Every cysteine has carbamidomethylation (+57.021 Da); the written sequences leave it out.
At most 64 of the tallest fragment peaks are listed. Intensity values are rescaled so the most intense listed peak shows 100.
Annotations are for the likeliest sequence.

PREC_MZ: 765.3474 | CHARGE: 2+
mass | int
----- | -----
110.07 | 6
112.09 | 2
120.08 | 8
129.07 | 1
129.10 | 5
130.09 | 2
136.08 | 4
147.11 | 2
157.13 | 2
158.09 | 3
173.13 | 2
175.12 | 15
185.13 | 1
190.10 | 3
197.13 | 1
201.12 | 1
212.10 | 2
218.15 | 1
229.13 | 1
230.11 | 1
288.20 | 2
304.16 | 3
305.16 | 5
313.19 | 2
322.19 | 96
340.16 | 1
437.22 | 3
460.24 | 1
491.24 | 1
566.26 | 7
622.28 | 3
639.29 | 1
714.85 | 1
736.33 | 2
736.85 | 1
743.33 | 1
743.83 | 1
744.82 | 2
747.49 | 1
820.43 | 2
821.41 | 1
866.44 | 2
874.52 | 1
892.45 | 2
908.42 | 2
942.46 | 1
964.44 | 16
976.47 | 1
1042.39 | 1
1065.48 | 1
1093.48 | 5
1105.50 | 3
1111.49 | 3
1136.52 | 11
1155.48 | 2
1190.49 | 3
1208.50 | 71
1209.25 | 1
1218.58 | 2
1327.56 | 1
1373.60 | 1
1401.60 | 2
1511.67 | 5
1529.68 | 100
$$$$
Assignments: {"175.12": "y1+", "322.19": "y2+", "437.22": "y3+", "566.26": "y4+", "908.42": "y7+", "129.07": "b2+", "230.11": "b3+", "622.28": "b6+", "736.33": "b7+", "964.44": "b9+", "1093.48": "b10+", "1208.50": "b11+", "158.09": "y1-NH3+", "305.16": "y2-NH3+", "1155.48": "y9-NH3+", "212.10": "b3-H2O+", "340.16": "b4-H2O+", "1190.49": "b11-H2O+", "1065.48": "a10+", "1529.68": "parent+", "112.09": "R-NH3 immonium", "120.08": "F immonium"}
Peptide call: AGTQIENIDEDFR, carrying a sodium ion in place of a proton (+21.982 Da) at an undetermined site, good
Measured neutral mass: 1528.680 Da

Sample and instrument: The sample was obtained from Rattus norvegicus. Sample details: material: bone marrow mesenchymal stem cells (lysate); pull-down: IgG control; extract: immunoprecipitate. Proteins were proteolysed with trypsin. Mass spectrometer used: Q Exactive. Fragment m/z values are singly charged equivalents where a charge could be assigned, and as recorded otherwise.